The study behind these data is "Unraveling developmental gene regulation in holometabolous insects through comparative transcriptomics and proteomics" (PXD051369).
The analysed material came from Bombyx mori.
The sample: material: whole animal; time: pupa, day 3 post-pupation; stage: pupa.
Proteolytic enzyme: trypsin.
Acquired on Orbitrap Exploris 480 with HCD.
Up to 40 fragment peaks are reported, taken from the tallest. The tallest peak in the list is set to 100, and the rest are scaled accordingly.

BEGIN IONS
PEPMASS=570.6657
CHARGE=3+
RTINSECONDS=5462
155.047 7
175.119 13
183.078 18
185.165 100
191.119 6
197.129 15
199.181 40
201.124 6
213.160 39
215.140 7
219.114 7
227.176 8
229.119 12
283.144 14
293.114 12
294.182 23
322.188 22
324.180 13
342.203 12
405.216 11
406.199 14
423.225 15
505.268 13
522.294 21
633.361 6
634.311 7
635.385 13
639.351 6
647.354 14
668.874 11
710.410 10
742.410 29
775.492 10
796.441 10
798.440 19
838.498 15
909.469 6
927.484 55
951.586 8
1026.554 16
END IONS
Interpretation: LIFAENAIKLMYKR - almost certain
Modified residues: none | Molecular formula: C80H132N20O19S | Precursor error: +3.2 ppm | Explained intensity: 21% | Bond coverage: 7 of 13 | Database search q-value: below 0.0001 | Observed mass: 1708.975 Da | Order taken from the database: E5-A7, L10-K13
Peak annotations:
y1	175.119
y5	710.410
y6	838.498
y7	951.586
y10(2+)	633.361
y11(2+)	668.874
y12(2+)	742.410
b2	227.176
a2	199.181
Probably mixed in: IVEYIVEFK (2+, m/z 570.32): b2 213.160, y2 294.182, b3 342.203, y3 423.225, b4 505.268, y4 522.294, y6 798.440, y7 927.484, y8 1026.554